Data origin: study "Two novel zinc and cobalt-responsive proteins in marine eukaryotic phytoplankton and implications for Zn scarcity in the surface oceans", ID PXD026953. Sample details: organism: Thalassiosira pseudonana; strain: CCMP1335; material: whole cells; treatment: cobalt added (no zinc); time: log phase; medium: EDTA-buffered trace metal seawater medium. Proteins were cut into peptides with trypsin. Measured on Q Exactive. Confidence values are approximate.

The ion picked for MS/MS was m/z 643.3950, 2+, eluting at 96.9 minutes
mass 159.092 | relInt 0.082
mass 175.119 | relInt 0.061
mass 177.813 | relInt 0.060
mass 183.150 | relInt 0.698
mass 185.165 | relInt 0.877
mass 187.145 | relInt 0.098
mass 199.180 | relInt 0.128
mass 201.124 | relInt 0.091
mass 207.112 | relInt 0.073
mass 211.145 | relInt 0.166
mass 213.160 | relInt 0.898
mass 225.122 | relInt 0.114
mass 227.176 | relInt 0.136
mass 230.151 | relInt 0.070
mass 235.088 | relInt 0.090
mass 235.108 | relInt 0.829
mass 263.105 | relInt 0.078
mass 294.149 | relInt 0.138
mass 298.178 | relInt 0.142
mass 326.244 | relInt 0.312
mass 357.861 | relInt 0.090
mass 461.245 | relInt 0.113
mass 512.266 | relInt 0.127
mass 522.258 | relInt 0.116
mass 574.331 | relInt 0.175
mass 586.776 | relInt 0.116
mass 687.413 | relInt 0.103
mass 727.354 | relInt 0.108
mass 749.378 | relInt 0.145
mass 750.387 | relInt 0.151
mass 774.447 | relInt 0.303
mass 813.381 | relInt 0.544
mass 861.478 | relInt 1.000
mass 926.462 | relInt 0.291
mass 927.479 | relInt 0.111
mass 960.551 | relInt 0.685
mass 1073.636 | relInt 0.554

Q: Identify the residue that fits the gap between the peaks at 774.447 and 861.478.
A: The spacing comes out at 87.031. That corresponds to serine (S), residue mass 87.032.

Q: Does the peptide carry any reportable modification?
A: Negative.

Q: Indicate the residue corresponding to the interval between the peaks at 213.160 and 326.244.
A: For a gap of 113.084, the match is leucine or isoleucine (L/I), with residue mass 113.084.

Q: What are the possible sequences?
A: IVLVSSILTNAR
Conf.: 99%

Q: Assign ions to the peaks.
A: 175.12 -> y(1); 461.25 -> y(4); 574.33 -> y(5); 687.41 -> y(6); 774.45 -> y(7); 861.48 -> y(8); 960.55 -> y(9); 1073.64 -> y(10); 213.16 -> b(2); 326.24 -> b(3); 185.17 -> a(2); 199.18 -> internal IL-CO; 201.12 -> internal SI; 227.18 -> internal IL

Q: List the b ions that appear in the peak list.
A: b2 and b3.

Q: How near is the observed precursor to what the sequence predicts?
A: The computed m/z is 643.3955; the error is therefore -0.8 ppm.